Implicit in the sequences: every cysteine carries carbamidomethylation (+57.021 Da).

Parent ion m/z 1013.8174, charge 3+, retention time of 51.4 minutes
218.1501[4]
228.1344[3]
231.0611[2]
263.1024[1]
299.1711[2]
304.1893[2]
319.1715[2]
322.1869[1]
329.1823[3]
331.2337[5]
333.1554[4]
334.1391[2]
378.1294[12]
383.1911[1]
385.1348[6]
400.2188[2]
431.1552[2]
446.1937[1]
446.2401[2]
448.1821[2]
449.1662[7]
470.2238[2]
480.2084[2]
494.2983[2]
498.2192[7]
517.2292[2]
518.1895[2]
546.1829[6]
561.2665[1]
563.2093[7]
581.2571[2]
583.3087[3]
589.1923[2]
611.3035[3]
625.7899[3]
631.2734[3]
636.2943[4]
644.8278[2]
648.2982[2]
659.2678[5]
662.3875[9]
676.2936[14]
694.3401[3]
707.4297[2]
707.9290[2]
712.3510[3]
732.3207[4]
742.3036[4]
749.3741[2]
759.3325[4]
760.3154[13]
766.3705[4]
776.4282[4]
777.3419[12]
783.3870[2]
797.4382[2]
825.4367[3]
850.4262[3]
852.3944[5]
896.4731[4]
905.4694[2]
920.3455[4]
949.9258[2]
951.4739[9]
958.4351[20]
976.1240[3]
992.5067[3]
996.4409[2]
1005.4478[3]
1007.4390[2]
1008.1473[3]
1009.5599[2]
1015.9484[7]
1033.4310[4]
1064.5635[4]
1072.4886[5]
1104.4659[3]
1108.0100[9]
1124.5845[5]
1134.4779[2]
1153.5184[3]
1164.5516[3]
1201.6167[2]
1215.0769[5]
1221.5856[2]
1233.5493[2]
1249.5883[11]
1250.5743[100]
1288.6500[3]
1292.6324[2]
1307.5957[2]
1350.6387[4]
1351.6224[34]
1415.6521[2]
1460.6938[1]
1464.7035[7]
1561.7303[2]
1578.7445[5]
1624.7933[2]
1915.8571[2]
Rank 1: LPDGDITLAIDPDGDAGDSHLTTITSESGR 99%
Modified residues: none
Elemental formula: C126H203N35O52
Precursor error: -0.4 ppm
Matched intensity: 29%
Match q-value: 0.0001
Source protein: Beta sliding clamp (dnaN, P72856)
Protein positions: 83-112
Neutral mass: 3038.430 Da
Order taken from the database: P2-G4, P12-D13, G14-D15, G17-D18, T25-E27, S28-R30
Fragment matches: 319.1715 is y3 | 383.1911 is b4 | 385.1348 is internal PDGD | 470.2238 is a5 | 480.2084 is b5-H2O | 498.2192 is b5 | 583.3087 is a6 | 611.3035 is b6 | 636.2943 is y6 | 644.8278 is y12²⁺ | 694.3401 is b7-H2O | 712.3510 is b7 | 749.3741 is y7 | 766.3705 is y15²⁺ | 797.4382 is a8 | 825.4367 is b8 | 850.4262 is y8 | 852.3944 is y17²⁺ | 896.4731 is b9 | 949.9258 is y19-NH3²⁺ | 951.4739 is y9 | 958.4351 is y19²⁺ | 976.1240 is y29³⁺ | 1007.4390 is y20-NH3²⁺ | 1008.1473 is precursor-NH3³⁺ | 1009.5599 is b10 | 1015.9484 is y20²⁺ | 1064.5635 is y10 | 1072.4886 is y21²⁺ | 1108.0100 is y22²⁺ | 1124.5845 is b11 | 1164.5516 is y23²⁺ | 1201.6167 is y11 | 1215.0769 is y24²⁺ | 1288.6500 is y12 | 1460.6938 is y14 | 1561.7303 is b16-H2O | 1915.8571 is y19

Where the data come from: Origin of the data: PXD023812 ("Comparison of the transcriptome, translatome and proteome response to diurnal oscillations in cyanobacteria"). Biological source: Synechocystis sp. PCC 6803 substr. GT-I. The proteins were cleaved with trypsin. Data were collected with HCD fragmentation on Q Exactive HF.